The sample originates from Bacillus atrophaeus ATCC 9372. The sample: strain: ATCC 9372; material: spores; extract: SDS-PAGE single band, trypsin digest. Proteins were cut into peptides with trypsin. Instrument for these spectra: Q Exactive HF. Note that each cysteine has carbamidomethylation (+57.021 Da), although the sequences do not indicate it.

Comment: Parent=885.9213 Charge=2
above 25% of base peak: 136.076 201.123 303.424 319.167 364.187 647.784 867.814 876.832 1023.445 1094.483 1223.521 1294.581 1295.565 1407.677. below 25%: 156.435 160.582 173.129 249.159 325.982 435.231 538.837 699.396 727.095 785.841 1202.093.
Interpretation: SLYIAEAGEHAMSYTK
Certainty: very likely, 90%
Mods: none; Elemental formula: C78H119N19O26S; Theoretical neutral mass: 1769.8294 Da; Precursor error: -0.8 ppm; Explained intensity: 61%; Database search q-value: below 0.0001; Source protein: Hydrolase (BATR1942_10110, A0ABM5LYV6); Organism: Bacillus atrophaeus
Peak annotations:
- 136.076: Y immonium
- 173.129: a2
- 201.123: b2
- 364.187: b3
- 647.784: y12²⁺
- 1023.445: y9
- 1094.483: y10
- 1223.521: y11
- 1294.581: y12
- 1407.677: y13